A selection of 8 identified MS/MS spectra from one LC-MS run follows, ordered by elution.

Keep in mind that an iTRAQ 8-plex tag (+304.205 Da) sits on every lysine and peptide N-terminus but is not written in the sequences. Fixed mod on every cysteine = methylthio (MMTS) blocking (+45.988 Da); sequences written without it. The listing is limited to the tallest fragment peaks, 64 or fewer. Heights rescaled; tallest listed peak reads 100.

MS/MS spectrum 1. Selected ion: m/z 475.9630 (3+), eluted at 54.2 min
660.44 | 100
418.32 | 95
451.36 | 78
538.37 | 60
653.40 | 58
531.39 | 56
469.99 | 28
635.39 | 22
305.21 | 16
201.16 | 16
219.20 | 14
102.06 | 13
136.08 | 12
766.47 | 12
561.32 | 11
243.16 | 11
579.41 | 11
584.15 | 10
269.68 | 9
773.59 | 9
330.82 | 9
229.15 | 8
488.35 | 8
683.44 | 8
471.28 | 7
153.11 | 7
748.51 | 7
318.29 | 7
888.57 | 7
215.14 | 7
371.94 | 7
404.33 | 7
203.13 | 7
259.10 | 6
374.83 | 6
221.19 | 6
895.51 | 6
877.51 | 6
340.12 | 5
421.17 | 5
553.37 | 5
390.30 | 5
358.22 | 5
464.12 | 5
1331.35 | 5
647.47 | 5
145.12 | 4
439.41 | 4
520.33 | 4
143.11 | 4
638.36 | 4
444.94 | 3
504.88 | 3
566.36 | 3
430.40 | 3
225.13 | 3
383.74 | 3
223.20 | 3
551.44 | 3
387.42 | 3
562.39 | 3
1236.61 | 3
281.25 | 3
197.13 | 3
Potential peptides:
1. IIELDSK (confidence 98%)
Theoretical neutral mass: 1424.8700 Da | Bond coverage: 6 of 6
Annotated peaks: y2^2 at 269.68 | b3^2 at 330.82 | y4-H2O^2 at 374.83 | y4^2 at 383.74 | b4^2 at 387.42 | a1 at 390.30 | b1 at 418.32 | y5-H2O^2 at 439.41 | b5^2 at 444.94 | y1 at 451.36 | precursor-H2O^3 at 469.99 | b6^2 at 488.35 | y6^2 at 504.88 | y2-H2O at 520.33 | b2 at 531.39 | y2 at 538.37 | y3-H2O at 635.39 | y3 at 653.40 | b3 at 660.44 | y4-H2O at 748.51 | y4 at 766.47 | b4 at 773.59 | y5-H2O at 877.51 | b5 at 888.57 | y5 at 895.51

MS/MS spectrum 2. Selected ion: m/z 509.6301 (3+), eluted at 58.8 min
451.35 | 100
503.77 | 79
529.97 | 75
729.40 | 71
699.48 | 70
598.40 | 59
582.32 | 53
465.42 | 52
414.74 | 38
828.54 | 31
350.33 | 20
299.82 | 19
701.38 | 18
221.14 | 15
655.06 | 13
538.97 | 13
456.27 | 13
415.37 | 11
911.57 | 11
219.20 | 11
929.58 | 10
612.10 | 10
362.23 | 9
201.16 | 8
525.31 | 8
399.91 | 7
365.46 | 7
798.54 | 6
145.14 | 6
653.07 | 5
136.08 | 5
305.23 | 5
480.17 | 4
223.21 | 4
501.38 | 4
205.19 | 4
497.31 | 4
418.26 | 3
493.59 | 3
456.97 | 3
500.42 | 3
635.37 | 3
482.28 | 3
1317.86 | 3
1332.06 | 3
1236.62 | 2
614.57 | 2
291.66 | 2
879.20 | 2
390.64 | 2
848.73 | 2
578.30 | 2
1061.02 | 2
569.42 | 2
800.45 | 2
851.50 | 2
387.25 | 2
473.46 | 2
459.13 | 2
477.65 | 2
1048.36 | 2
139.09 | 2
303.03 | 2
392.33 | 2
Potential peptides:
1. GYGFVTFK (confidence 99%)
Theoretical neutral mass: 1525.8754 Da | Bond coverage: 7 of 7
Annotated peaks: Imm-Y at 136.08 | y2^2 at 299.82 | y3^2 at 350.33 | b1 at 362.23 | b4^2 at 365.46 | y4^2 at 399.91 | b5^2 at 414.74 | y1 at 451.35 | b6-H2O^2 at 456.27 | b6^2 at 465.42 | a2 at 497.31 | precursor-H2O^3 at 503.77 | b2 at 525.31 | b7-H2O^2 at 529.97 | b7^2 at 538.97 | b3 at 582.32 | y2 at 598.40 | y3 at 699.48 | a4 at 701.38 | b4 at 729.40 | y4 at 798.54 | b5 at 828.54 | b6-H2O at 911.57 | b6 at 929.58

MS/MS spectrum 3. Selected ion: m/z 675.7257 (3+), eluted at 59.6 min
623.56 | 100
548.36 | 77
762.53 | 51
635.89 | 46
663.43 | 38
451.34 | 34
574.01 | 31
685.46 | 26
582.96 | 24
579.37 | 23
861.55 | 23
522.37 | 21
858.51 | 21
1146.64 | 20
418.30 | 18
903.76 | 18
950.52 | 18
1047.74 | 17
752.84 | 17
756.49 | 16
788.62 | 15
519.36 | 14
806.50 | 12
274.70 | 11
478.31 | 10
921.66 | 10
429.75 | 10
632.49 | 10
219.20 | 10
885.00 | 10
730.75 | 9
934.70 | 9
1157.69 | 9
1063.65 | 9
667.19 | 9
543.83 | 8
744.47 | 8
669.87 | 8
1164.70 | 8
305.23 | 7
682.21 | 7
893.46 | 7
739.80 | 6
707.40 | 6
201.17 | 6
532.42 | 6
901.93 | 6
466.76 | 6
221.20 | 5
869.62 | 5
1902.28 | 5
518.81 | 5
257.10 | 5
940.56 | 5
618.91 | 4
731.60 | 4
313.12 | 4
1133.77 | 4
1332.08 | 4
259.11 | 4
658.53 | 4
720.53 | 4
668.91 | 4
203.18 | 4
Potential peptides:
1. LSDSVSGLTVVDPK (confidence 99%)
Theoretical neutral mass: 2024.1615 Da | Bond coverage: 11 of 13
Annotated peaks: y2^2 at 274.70 | b1 at 418.30 | y1 at 451.34 | b7-H2O^2 at 466.76 | b8^2 at 532.42 | y2 at 548.36 | b9-H2O^2 at 574.01 | b9^2 at 582.96 | b10-H2O^2 at 623.56 | b10^2 at 632.49 | y3 at 663.43 | precursor-H2O^3 at 669.87 | b11^2 at 682.21 | b4 at 707.40 | y4-H2O at 744.47 | y4 at 762.53 | b5 at 806.50 | y5 at 861.55 | b6 at 893.46 | b7 at 950.52 | b8 at 1063.65 | b9-H2O at 1146.64 | b9 at 1164.70

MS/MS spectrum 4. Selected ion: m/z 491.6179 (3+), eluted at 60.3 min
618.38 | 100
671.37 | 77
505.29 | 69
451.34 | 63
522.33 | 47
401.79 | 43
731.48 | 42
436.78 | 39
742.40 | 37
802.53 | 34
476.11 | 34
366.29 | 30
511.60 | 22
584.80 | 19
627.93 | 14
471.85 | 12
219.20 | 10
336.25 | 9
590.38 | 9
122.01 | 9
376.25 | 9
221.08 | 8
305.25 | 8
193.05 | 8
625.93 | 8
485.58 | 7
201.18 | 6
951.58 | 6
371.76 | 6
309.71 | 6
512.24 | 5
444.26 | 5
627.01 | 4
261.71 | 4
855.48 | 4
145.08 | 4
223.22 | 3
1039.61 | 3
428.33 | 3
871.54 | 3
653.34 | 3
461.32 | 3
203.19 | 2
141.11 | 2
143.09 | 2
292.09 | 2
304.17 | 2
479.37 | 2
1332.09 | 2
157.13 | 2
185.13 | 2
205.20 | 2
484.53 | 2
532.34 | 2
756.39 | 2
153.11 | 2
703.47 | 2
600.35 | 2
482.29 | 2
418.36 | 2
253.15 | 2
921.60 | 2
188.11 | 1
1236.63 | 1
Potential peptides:
1. AEILACAK (confidence 99%)
Theoretical neutral mass: 1471.8352 Da | Bond coverage: 7 of 7
Annotated peaks: y2^2 at 261.71 | b3^2 at 309.71 | y3^2 at 336.25 | b4^2 at 366.29 | y4^2 at 371.76 | b1 at 376.25 | b5^2 at 401.79 | y5^2 at 428.33 | y1 at 451.34 | b6^2 at 476.11 | b2 at 505.29 | b7^2 at 511.60 | y2 at 522.33 | a3 at 590.38 | b3 at 618.38 | y3-H2O at 653.34 | y3 at 671.37 | b4 at 731.48 | y4 at 742.40 | b5 at 802.53 | y5 at 855.48

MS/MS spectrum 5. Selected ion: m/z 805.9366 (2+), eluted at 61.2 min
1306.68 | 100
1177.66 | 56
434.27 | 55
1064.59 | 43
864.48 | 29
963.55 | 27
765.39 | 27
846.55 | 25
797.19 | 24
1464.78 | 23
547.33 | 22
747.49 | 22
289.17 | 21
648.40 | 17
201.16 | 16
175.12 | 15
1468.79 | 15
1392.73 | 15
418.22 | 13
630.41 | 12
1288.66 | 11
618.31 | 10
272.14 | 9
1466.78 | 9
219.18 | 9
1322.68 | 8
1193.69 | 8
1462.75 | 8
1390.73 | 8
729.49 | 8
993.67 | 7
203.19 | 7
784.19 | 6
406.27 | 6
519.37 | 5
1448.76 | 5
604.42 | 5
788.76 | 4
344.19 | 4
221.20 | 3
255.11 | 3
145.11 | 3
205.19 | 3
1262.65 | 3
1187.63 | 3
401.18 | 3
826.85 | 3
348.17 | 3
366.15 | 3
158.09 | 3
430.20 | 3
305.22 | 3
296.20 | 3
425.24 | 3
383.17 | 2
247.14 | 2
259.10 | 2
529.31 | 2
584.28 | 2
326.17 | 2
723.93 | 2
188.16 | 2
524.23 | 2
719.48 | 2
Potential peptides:
1. ELTVVFAEENR (confidence 99%)
Theoretical neutral mass: 1609.8618 Da | Bond coverage: 9 of 10
Annotated peaks: y1-NH3 at 158.09 | y1 at 175.12 | y2-NH3 at 272.14 | y2 at 289.17 | y6^2 at 383.17 | y3-NH3 at 401.18 | a1 at 406.27 | y3 at 418.22 | b1 at 434.27 | a2 at 519.37 | b2 or y4 at 547.33 | y5 at 618.31 | b3-H2O at 630.41 | b3 at 648.40 | a4 at 719.48 | b4-H2O at 729.49 | b4 at 747.49 | y6 at 765.39 | precursor-H2O^2 at 797.19 | b5 at 846.55 | y7 at 864.48 | y8 at 963.55 | b6 at 993.67 | y9 at 1064.59 | y10 at 1177.66 | b8 at 1193.69 | b9 at 1322.68

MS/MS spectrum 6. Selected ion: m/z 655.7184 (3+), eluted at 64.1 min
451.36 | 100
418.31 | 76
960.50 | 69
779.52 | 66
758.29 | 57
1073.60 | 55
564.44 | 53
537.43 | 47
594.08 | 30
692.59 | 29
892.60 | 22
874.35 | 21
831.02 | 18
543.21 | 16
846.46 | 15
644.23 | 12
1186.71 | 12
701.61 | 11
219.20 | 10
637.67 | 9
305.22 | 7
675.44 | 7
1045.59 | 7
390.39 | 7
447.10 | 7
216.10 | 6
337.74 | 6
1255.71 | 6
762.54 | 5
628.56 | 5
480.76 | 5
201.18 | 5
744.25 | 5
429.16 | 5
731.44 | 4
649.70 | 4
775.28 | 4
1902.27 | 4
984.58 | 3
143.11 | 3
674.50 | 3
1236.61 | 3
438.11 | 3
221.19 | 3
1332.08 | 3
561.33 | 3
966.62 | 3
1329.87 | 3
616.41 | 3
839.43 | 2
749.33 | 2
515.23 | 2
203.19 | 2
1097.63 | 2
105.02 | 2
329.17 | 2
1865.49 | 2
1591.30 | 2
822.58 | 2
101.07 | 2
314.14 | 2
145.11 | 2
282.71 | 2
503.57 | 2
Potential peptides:
1. LPTDDNLLSQIK (confidence 99%)
Theoretical neutral mass: 1964.1404 Da | Bond coverage: 11 of 11
Annotated peaks: b1 at 418.31 | y5^2 at 447.10 | y1 at 451.36 | b6^2 at 480.76 | b2 at 515.23 | b7^2 at 537.43 | y2 at 564.44 | b8^2 at 594.08 | b3 at 616.41 | b9-H2O^2 at 628.56 | b9^2 at 637.67 | precursor-H2O^3 at 649.70 | y3-H2O at 674.50 | y3 or b10-H2O^2 at 692.59 | b10^2 at 701.61 | b4 at 731.44 | b11^2 at 758.29 | y4-NH3 at 762.54 | y4 at 779.52 | b5 at 846.46 | y5 at 892.60 | b6 at 960.50 | b7 at 1073.60 | b8 at 1186.71 | b9-H2O at 1255.71

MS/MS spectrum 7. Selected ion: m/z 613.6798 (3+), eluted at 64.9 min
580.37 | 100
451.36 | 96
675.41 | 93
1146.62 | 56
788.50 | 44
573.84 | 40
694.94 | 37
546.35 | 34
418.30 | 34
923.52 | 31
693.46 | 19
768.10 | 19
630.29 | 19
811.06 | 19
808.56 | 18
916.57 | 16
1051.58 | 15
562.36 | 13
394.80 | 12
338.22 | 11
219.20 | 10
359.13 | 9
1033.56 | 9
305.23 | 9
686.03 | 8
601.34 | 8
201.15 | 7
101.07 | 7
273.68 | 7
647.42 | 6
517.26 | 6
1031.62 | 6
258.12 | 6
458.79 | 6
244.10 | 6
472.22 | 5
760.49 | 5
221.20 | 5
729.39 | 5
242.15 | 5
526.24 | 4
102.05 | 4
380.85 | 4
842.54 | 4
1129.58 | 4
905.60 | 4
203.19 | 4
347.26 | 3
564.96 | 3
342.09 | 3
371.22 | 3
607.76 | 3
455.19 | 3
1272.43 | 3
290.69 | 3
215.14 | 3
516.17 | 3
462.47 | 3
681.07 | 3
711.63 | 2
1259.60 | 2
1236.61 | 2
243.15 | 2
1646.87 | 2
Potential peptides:
1. LQEIQDDLEK (confidence 99%)
Theoretical neutral mass: 1838.0247 Da | Bond coverage: 9 of 9
Annotated peaks: y2^2 at 290.69 | b3^2 or y3-H2O^2 at 338.22 | y3^2 at 347.26 | b4^2 at 394.80 | b1 at 418.30 | y1 at 451.36 | b5^2 at 458.79 | y5^2 at 462.47 | y6-H2O^2 at 517.26 | y6^2 at 526.24 | b2 at 546.35 | y2-H2O at 562.36 | b7-H2O^2 at 564.96 | b7^2 at 573.84 | y2 at 580.37 | precursor-H2O^3 at 607.76 | b8^2 at 630.29 | b3 at 675.41 | b9-H2O^2 at 686.03 | y3 at 693.46 | b9^2 at 694.94 | y9^2 at 711.63 | a4 at 760.49 | b4 at 788.50 | y4 at 808.56 | y5-H2O at 905.60 | b5 at 916.57 | y5 at 923.52 | b6 at 1031.62 | y6-H2O at 1033.56 | y6 at 1051.58 | b7-NH3 at 1129.58 | b7 at 1146.62 | b8 at 1259.60

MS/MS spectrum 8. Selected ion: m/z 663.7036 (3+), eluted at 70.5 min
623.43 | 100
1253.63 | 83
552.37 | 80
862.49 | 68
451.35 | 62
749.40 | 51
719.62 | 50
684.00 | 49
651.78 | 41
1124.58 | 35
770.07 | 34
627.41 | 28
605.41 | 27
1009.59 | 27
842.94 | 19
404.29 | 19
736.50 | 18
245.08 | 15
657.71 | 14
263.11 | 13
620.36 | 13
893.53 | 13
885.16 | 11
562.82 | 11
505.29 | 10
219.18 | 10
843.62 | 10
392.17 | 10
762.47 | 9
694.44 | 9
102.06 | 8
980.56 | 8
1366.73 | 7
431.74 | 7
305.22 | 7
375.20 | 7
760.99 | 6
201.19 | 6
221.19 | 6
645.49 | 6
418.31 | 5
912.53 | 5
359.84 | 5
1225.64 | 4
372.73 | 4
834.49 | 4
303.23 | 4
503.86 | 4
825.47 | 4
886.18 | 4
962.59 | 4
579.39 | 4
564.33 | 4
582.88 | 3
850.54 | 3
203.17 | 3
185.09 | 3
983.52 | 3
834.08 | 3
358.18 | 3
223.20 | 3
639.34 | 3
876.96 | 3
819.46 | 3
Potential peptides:
1. VTDELFDEIATK (confidence 99%)
Theoretical neutral mass: 1988.0927 Da | Bond coverage: 10 of 11
Annotated peaks: b1 at 404.29 | y1 at 451.35 | b2 or b6^2 at 505.29 | y2 at 552.37 | b7^2 at 562.82 | y7^2 at 564.33 | y3-H2O at 605.41 | b3 at 620.36 | y3 at 623.43 | b8^2 at 627.41 | precursor-H2O^3 at 657.71 | b9^2 at 684.00 | b10^2 at 719.62 | y4 at 736.50 | b4 at 749.40 | b11-H2O^2 at 760.99 | b11^2 at 770.07 | a5 at 834.49 | b5 at 862.49 | y6-H2O at 962.59 | y6 at 980.56 | b6 at 1009.59 | b7 at 1124.58 | b8 at 1253.63 | b9 at 1366.73

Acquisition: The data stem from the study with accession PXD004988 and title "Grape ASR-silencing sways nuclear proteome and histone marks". Sample species: Vitis vinifera. Sample details: strain: 41B embryogenic cell line; material: nuclei of embryogenic suspension cells; medium: half-strength MS medium with glycerol, maltose and naphthoxyacetic acid; extract: NaCl fraction (nucleosolic proteins); itraq mix: wild type (4 channels) and VvMSA-RNAi (4 channels). Digestion protease: trypsin. Acquisition instrument: LTQ Orbitrap Velos. Expect fragment mass errors of up to 0.5 m/z.